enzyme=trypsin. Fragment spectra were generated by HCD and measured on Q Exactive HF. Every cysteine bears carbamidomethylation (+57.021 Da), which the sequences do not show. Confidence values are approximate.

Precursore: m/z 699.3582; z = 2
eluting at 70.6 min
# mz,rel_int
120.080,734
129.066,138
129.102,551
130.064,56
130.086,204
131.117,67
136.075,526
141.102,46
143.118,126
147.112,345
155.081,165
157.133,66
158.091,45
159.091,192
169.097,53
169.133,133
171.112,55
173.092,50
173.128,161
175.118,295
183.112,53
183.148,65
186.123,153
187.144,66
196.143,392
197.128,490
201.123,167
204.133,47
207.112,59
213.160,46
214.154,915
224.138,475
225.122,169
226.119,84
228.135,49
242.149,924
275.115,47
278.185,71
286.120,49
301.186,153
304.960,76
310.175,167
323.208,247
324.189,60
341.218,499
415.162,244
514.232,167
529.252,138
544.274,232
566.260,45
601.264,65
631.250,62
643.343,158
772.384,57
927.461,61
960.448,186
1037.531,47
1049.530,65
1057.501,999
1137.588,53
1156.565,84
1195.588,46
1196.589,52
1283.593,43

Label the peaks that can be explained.
1057.501 -> y(9), 242.149 -> b(2), 214.154 -> a(2), 120.080 -> Imm-F, 129.102 -> y(1)-18, 136.075 -> Imm-Y, 341.218 -> b(3), 197.128 -> int(VP), 224.138 -> b(2)-18, 147.112 -> y(1), 323.208 -> b(3)-18, 415.162 -> int(PGME), 544.274 -> y(4), 130.086 -> y(1)-17, 960.448 -> y(8), 225.122 -> b(2)-17, 514.232 -> int(PGMEV), 310.175 -> y(2), 155.081 -> int(PG), 643.343 -> y(5), 529.252 -> y(9)^2, 169.133 -> int(VP-28), 1156.565 -> y(10), 601.264 -> int(PGMEVS), 324.189 -> b(3)-17, 772.384 -> y(6), 286.120 -> int(PGM), 213.160 -> int(LV)

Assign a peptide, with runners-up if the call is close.
QLVPGMEVSFYK (firm, 99%)

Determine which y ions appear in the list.
y1, y2, y4, y5, y6, y8, y9 and y10.